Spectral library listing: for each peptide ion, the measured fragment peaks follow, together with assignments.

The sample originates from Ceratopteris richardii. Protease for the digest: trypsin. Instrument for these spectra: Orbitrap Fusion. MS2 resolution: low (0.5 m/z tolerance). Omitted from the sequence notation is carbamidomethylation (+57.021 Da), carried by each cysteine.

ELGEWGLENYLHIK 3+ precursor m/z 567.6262
170.0, int 0.02 | 187.1, int 0.07 | 197.1, int 0.03
225.1, int 0.04 <b_2-H2O> | 243.2, int 0.01 | 373.3, int 0.02
383.1, int 0.01 | 411.2, int 0.13 <b_4-H2O> | 412.2, int 0.02 <b_4-H2O M+1>
449.9, int 0.01 | 458.8, int 0.03 <y_7 2+> | 462.3, int 0.01
481.2, int 0.07 | 487.2, int 0.13 <y_12 3+> | 495.7, int 0.02
515.4, int 0.02 | 523.9, int 0.02 | 529.9, int 0.10
543.8, int 0.39 <y_9 2+> | 544.4, int 0.30 | 549.3, int 0.04
550.2, int 0.02 | 555.8, int 0.22 | 558.0, int 0.02
559.0, int 0.02 | 597.3, int 0.12 <b_5-H2O> | 598.3, int 0.03 <b_5-H2O M+1>
637.0, int 1.00 <y_10 2+> | 637.8, int 0.13 | 654.2, int 0.01
701.5, int 0.05 <y_11 2+> | 721.1, int 0.06 | 721.9, int 0.02
730.0, int 0.38 <y_12 2+> | 730.9, int 0.07
Match probability: 0.99

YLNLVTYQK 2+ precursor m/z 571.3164
233.1, int 0.09 | 234.2, int 0.05 | 249.1, int 0.32 <a_2>
261.2, int 0.10 <y_4-H2O 2+> | 277.1, int 0.23 <b_2> | 390.2, int 0.04
391.1, int 0.21 <b_3> | 392.3, int 0.05 <b_3 M+1> | 406.6, int 0.12
433.6, int 0.06 | 438.2, int 0.13 <y_3> | 439.2, int 0.05 <y_3 M+1>
440.8, int 0.06 | 464.1, int 0.04 | 476.2, int 0.14 <a_4>
482.1, int 0.05 | 490.1, int 0.06 | 504.2, int 0.24 <b_4>
505.4, int 0.06 <b_4 M+1> | 514.5, int 0.06 | 520.6, int 0.04
534.3, int 0.04 | 539.3, int 0.53 <y_4> | 540.2, int 0.10 <y_4 M+1>
549.0, int 0.04 | 550.0, int 0.04 | 553.5, int 0.07
554.3, int 0.05 | 559.1, int 0.05 | 560.0, int 0.06
561.1, int 0.06 | 562.1, int 0.23 <p-H2O 2+> | 562.9, int 0.46
580.2, int 0.05 | 581.2, int 0.04 | 586.4, int 0.08 <b_5-NH3>
603.3, int 0.24 <b_5> | 604.4, int 0.06 <b_5 M+1> | 638.3, int 0.63 <y_5>
639.3, int 0.14 <y_5 M+1> | 704.3, int 0.09 <b_6> | 747.0, int 0.08
749.4, int 0.04 | 750.2, int 0.07 | 751.4, int 0.37 <y_6>
752.3, int 0.11 <y_6 M+1> | 756.6, int 0.04 | 812.3, int 0.06
848.4, int 0.06 <y_7-NH3> | 849.4, int 0.04 | 865.4, int 1.00 <y_7>
866.4, int 0.49 <y_7 M+1> | 867.4, int 0.04 <b_7> | 878.4, int 0.04
879.4, int 0.17 | 880.4, int 0.34 | 881.4, int 0.15
882.4, int 0.04 | 915.5, int 0.04 | 923.4, int 0.04
978.5, int 0.07 | 989.4, int 0.04 | 995.4, int 0.10 <b_8>
996.5, int 0.05 <b_8 M+1>
Match probability: 0.99

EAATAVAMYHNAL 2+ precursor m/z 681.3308
408.3, int 0.14 | 426.3, int 0.20 | 436.3, int 0.09
444.5, int 0.08 | 454.2, int 0.13 <y_4> | 494.0, int 0.10
498.5, int 0.12 | 506.9, int 0.10 | 516.4, int 0.11
522.3, int 0.10 | 525.2, int 0.25 <b_6-H2O> | 526.4, int 0.11 <b_6-H2O M+1>
538.1, int 0.12 | 543.3, int 0.29 <b_6> | 552.7, int 0.09
558.2, int 0.11 | 565.1, int 0.10 | 566.6, int 0.09
571.3, int 0.22 | 580.3, int 0.25 | 594.7, int 0.12
596.3, int 0.37 <b_7-H2O> | 597.3, int 0.13 <b_7-H2O M+1> | 598.5, int 0.21
602.0, int 0.22 | 607.0, int 0.54 | 614.2, int 0.25 <b_7>
615.7, int 1.00 | 616.4, int 0.55 | 617.3, int 0.39
618.1, int 0.22 | 623.9, int 0.13 | 625.2, int 0.09
636.5, int 0.09 | 637.7, int 0.09 | 648.3, int 0.09
649.9, int 0.09 | 655.0, int 0.94 | 655.9, int 0.21
660.7, int 0.10 | 663.3, int 0.51 | 664.0, int 0.30
666.5, int 0.16 | 669.1, int 0.09 | 670.1, int 0.09
672.1, int 0.55 <p-H2O 2+> | 672.8, int 0.44 | 727.3, int 0.10 <b_8-H2O>
731.3, int 0.09 <y_6-NH3> | 745.2, int 0.11 <b_8> | 748.4, int 0.36 <y_6>
749.3, int 0.09 <y_6 M+1> | 819.3, int 0.65 <y_7> | 820.3, int 0.44 <y_7 M+1>
849.0, int 0.13 | 890.3, int 0.09 <b_9-H2O> | 908.3, int 0.12 <b_9>
918.4, int 0.43 <y_8> | 919.5, int 0.15 <y_8 M+1> | 988.5, int 0.13
989.5, int 0.14 <y_9> | 1002.7, int 0.14 | 1045.5, int 0.11 <b_10>
1090.6, int 0.11 <y_10>
Match probability: 0.99